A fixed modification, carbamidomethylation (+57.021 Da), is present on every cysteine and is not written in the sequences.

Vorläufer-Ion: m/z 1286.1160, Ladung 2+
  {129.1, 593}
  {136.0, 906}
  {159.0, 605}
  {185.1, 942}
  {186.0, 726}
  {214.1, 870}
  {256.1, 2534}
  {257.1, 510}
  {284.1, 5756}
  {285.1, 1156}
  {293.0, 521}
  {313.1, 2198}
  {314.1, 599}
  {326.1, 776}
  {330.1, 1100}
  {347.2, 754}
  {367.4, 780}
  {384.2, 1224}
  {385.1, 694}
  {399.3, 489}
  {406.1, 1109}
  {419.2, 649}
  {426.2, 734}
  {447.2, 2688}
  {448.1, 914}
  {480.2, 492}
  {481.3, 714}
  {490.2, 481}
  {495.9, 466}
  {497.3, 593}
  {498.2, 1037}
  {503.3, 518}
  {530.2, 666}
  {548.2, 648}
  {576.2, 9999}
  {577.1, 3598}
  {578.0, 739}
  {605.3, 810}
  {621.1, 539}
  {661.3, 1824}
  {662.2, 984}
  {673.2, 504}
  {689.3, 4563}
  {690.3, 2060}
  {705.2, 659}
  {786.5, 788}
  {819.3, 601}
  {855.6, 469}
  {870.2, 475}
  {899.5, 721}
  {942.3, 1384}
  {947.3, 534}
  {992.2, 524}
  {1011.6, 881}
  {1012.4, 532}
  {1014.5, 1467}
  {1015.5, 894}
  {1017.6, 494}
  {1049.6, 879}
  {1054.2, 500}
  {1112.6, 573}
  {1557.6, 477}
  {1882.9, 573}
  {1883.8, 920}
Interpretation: PWYEIPLDPQVGQNDDVEELSK [strong, 90%]
Modified residues: none
Molecular formula: C115H171N27O40
Precursor error: -0.1 ppm
Explained intensity: 63%
Backbone bonds with an ion: 10 of 21
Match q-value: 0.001
Protein: Ribosome biogenesis protein MAK21 (MAK21, Q12176)
Measured neutral mass: 2570.217 Da
Order not shown by the fragments: P1-W2, P9-D15, D16-V17, L20-K22
Labelled peaks:
- 347.2: y3
- 605.3: y5
- 819.3: y7
- 1557.6: y14
- 1882.9: y17
- 942.3: y17++
- 284.1: b2
- 447.2: b3
- 576.2: b4
- 689.3: b5
- 786.5: b6
- 899.5: b7
- 1014.5: b8
- 129.1: y1-H2O
- 330.1: y3-NH3
- 1054.2: y19-H2O++
- 256.1: a2
- 419.2: a3
- 548.2: a4
- 661.3: a5
- 136.0: imm Y
- 159.0: imm W
- 448.1: b3 M+1
- 577.1: b4 M+1
- 690.3: b5 M+1
- 1015.5: b8 M+1

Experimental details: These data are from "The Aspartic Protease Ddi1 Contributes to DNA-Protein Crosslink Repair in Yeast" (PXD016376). The analysed material came from Saccharomyces cerevisiae. Conditions of this sample: material: chromatin fraction. Protein cleavage by trypsin. Acquired on Orbitrap Fusion with HCD. Low-resolution MS/MS; allow 0.5 m/z on fragment masses.